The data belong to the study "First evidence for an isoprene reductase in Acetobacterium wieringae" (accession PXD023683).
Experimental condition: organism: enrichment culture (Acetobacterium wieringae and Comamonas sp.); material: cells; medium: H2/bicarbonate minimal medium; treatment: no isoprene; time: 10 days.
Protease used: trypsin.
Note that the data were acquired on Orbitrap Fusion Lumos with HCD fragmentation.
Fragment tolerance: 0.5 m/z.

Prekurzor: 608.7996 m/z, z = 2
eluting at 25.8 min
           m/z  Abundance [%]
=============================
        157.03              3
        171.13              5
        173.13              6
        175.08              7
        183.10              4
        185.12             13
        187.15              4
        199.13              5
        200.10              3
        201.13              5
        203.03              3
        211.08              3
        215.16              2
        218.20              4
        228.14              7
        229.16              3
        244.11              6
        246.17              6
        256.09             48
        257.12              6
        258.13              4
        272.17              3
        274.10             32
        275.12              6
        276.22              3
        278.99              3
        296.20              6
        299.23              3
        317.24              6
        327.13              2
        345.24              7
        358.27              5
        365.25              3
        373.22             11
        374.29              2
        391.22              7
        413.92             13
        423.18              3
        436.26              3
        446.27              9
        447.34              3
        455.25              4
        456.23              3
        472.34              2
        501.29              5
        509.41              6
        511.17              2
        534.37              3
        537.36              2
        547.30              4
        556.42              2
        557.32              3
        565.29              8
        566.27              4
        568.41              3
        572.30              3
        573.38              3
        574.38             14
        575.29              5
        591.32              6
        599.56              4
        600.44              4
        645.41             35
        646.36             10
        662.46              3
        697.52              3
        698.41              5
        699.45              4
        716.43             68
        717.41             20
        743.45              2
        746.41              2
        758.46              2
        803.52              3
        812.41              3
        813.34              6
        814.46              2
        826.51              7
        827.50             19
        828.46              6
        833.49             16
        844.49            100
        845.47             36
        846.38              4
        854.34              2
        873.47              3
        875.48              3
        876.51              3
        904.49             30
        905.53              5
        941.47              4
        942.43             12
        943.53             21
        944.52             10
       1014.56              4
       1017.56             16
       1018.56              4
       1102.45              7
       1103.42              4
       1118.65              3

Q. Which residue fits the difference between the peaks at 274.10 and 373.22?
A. The gap is 99.12, which matches valine (V), residue mass 99.07.

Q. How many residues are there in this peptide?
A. Number of residues: 12.

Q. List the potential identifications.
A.
#1 DSAVQAAQEAAR	high, 99%

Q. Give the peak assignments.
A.
- 185.12: b2-H2O
- 203.03: b2
- 228.14: y2-H2O
- 256.09: b3-H2O
- 274.10: b3
- 299.23: y3-H2O
- 317.24: y3
- 345.24: a4
- 373.22: b4
- 374.29: b4 13C
- 413.92: y8-H2O++
- 446.27: y4
- 447.34: y4 13C
- 501.29: b5
- 557.32: y5-NH3
- 572.30: b6
- 574.38: y5
- 575.29: y5 13C
- 645.41: y6
- 646.36: y6 13C
- 698.41: y7-H2O
- 716.43: y7
- 717.41: y7 13C
- 826.51: y8-H2O
- 827.50: y8-NH3
- 828.46: y8-NH3 13C
- 844.49: y8
- 845.47: y8 13C
- 943.53: y9
- 944.52: y9 13C